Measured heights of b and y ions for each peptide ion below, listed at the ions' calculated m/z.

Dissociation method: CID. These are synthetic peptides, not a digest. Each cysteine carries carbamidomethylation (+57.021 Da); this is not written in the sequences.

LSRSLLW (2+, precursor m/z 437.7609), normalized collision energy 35
201.1234 20 b2
205.0972 410 y1
318.1812 130 y2
335.7159 20 b6^2
357.2245 20 b3
557.3406 160 b5
670.4246 999 b6
674.3984 40 y5
761.4304 20 y6

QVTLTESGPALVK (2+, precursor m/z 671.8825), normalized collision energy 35
228.1343 111 b2
246.1812 166 y2
329.1819 55 b3
359.2653 111 y3
442.2660 55 b4
507.7951 222 y10^2
527.3552 278 y5
543.3137 222 b5
558.3190 222 y11^2
584.3766 500 y6
607.8531 111 y12^2
759.3883 111 b7
800.4512 721 y8
901.4989 999 y9
1014.5830 166 y10
1097.5837 166 b11
1115.6306 721 y11
1196.6521 166 b12

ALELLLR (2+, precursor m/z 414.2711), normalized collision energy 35
175.1190 70 y1
185.1284 380 b2
288.2030 190 y2
314.1711 160 b3
322.2105 50 y5^2
378.7525 50 y6^2
401.2871 230 y3
427.2551 100 b4
514.3712 350 y4
540.3392 130 b5
643.4138 999 y5
653.4232 60 b6

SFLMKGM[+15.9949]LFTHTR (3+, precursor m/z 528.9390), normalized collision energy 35
175.1190 20 y1
207.1164 250 y3^2
235.1077 120 b2
257.6403 10 y4^2
276.1666 20 y2
331.1745 20 y5^2
348.1918 60 b3
413.2256 60 y3
461.2342 10 y7^2
462.7377 10 b8^2
479.2323 30 b4
489.7449 80 y8^2
514.2732 180 y4
553.7924 120 y9^2
619.3126 320 y10^2
655.3252 20 b11^2
661.3416 60 y5
675.8547 999 y11^2
749.3889 30 y12^2
774.4257 20 y6
811.3841 20 b7
924.4681 30 b8
978.4825 20 y8

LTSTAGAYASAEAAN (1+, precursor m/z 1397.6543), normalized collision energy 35
474.2558 43 b5
633.2839 58 y7
765.3777 58 b8
796.3472 188 y8
836.4149 130 b9
867.3843 43 y9
923.4469 58 b10
924.4058 87 y10
994.4840 101 b11
995.4429 101 y11
1096.4906 72 y12
1123.5266 333 b12
1183.5226 87 y13
1194.5637 594 b13
1265.6008 999 b14

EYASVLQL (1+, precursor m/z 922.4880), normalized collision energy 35
293.1132 25 b2
364.1503 37 b3
373.2445 160 y3
451.1823 25 b4
472.3130 62 y4
550.2507 419 b5
559.3450 148 y5
630.3821 148 y6
663.3348 666 b6
791.3934 999 b7

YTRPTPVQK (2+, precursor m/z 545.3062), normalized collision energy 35
265.1183 30 b2
275.1714 120 y2
358.6899 150 b6^2
374.2398 20 y3
408.2242 170 b7^2
413.2507 30 y7^2
421.2194 270 b3
463.7745 130 y8^2
471.2926 240 y4
472.2534 230 b8^2
518.2722 20 b4
572.3402 10 y5
619.3198 350 b5
669.3930 210 y6
716.3726 20 b6
815.4410 999 b7
825.4941 40 y7
926.5418 30 y8
943.4996 699 b8